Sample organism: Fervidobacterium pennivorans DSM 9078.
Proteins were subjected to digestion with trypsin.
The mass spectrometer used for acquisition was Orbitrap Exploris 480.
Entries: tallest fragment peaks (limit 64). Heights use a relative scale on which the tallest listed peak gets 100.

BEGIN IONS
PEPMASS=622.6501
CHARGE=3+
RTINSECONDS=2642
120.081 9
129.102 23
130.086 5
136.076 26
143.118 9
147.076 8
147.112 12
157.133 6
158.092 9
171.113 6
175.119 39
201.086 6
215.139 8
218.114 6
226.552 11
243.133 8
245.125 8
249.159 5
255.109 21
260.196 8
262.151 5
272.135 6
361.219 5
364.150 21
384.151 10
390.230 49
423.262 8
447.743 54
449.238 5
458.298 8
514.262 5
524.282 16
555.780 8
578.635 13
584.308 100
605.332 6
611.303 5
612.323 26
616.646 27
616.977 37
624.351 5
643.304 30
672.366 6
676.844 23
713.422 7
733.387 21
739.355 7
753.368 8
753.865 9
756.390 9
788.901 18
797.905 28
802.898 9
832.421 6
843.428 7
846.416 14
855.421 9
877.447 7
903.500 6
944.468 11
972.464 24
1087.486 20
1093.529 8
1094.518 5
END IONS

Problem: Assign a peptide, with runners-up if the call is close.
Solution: DREIEISEDRVYVSR (firm)

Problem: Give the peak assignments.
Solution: 175.12 = y1, 262.15 = y2, 361.22 = y3, 524.28 = y4, 390.23 = y6^2, 447.74 = y7^2, 555.78 = y9^2, 612.32 = y10^2, 676.84 = y11^2, 733.39 = y12^2, 797.91 = y13^2, 584.31 = y14^3, 272.14 = b2, 514.26 = b4, 643.30 = b5, 756.39 = b6, 843.43 = b7, 972.46 = b8, 1087.49 = b9, 753.37 = b12^2, 802.90 = b13^2, 846.42 = b14^2, 158.09 = y1-17, 245.13 = y2-17, 877.45 = y7-17, 1093.53 = y9-17, 788.90 = y13-18^2, 255.11 = b2-17, 384.15 = b3-17, 739.36 = b6-17, 944.47 = a8, 616.65 = precursor-18^3, 616.98 = precursor-17^3, 215.14 = int(EI-28), 243.13 = int(EI), 449.24 = int(VYVS), 136.08 = Imm-Y, 753.87 = b12^2 M+1